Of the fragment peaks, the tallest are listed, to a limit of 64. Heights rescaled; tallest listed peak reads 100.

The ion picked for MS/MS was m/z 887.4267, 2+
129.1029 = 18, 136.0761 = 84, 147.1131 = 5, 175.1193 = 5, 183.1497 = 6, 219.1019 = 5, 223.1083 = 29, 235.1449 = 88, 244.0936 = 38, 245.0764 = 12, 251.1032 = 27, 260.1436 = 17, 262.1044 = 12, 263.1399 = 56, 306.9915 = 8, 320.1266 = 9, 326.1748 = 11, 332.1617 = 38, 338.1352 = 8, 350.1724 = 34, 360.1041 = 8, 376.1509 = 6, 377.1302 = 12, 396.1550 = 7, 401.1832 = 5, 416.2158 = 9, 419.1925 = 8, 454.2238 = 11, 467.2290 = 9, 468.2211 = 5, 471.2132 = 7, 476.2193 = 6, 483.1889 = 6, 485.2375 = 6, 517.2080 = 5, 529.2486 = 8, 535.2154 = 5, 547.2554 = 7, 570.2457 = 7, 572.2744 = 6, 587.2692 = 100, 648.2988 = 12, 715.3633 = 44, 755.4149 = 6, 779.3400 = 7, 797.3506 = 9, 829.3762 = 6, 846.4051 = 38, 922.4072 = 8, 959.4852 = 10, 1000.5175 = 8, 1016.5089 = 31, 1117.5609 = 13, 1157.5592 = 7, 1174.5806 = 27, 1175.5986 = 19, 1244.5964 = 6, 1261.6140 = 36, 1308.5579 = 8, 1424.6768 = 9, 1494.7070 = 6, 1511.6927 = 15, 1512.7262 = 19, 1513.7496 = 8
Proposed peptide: VYSYSGTGIMKPLDQD (confidence 99%)
Formula: C78H120N18O27S
Error: +5.5 ppm
Explained intensity: 74%
Source protein: Disintegrin and metalloproteinase domain-containing protein 2 (ADAM2, Q99965)
Organism: Homo sapiens
Observed mass: 1772.839 Da
Peak assignments: immonium Y = 136.0761, internal YS-CO = 223.1083, a_2 = 235.1449, y_2-H2O = 244.0936, y_2-NH3 = 245.0764, internal YS = 251.1032, internal MK = 260.1436, y_2 = 262.1044, b_2 = 263.1399, internal SYS-H2O = 320.1266, internal PLD = 326.1748, b_3-H2O = 332.1617, internal SYS = 338.1352, b_3 = 350.1724, y_3-NH3 = 360.1041, y_3 = 377.1302, y_5-NH3 = 570.2457, y_5 = 587.2692, y_6 = 715.3633, b_8-H2O = 797.3506, y_7-NH3 = 829.3762, y_7 = 846.4051, y_8 = 959.4852, y_9 = 1016.5089, y_10 = 1117.5609, y_11-NH3 = 1157.5592, y_11 = 1174.5806, y_12-NH3 = 1244.5964, y_12 = 1261.6140, y_13 = 1424.6768

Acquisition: Taxonomy: Homo sapiens. The experiment used HCD for fragmentation.